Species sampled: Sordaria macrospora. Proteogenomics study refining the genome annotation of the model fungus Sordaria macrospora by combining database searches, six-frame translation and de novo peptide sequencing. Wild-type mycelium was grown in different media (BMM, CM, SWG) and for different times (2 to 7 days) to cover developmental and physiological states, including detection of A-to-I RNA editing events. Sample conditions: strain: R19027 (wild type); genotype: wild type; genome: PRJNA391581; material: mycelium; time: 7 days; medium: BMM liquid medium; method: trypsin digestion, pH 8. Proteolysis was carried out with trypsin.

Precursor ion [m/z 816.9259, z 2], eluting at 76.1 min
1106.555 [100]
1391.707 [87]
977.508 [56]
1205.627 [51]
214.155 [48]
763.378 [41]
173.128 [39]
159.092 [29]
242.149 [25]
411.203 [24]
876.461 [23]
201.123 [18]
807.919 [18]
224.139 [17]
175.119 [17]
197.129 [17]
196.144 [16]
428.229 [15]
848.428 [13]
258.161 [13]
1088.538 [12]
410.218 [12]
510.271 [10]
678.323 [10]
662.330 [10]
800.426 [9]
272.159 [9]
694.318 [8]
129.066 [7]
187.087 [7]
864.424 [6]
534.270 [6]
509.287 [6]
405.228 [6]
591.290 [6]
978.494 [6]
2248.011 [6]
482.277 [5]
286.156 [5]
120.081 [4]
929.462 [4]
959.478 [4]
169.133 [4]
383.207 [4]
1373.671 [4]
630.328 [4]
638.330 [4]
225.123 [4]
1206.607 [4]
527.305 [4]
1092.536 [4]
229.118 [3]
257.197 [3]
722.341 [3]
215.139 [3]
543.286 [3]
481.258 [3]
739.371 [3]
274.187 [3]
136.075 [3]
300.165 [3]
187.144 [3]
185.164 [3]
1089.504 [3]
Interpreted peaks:
- y1 +R, 175.119
- y2 +V, 274.187
- y3 +M, 405.228
- y4 +E, 534.270
- y5 +Q, 662.330
- y6 +T, 763.378
- y7 +I, 876.461
- y8 +T, 977.508
- y9 +E, 1106.555
- y10 +V, 1205.627
- y11 +W, 1391.707
- b2 +QI, 242.149
- b3 +W, 428.229
- y9-18, 1088.538
- b2-18, 224.139
- b2-17, 225.123
- b3-18, 410.218
- b3-17, 411.203
- b4-18, 509.287
- b4-17, 510.271
- b5-18, 638.330
- b6-18, 739.371
- a2, 214.155
- precursor-18(2+), 807.919
- internal TI-28, 187.144
- internal TI-18, 197.129
- internal VE-28, 201.123
- internal TI, 215.139
- internal VE, 229.118
- internal WV-28, 258.161
- internal WV, 286.156
- imm W, 159.092
Ranking: {"QIWVETITQEMVR": "confident, 99%"}
Mods: none; Error: +1.9 ppm; Bonds covered: 11 of 12; From protein: Extracellular serine-rich protein (SMACR_08770, A0A8S8ZLK9); Residues the ladder does not order: Q1-I2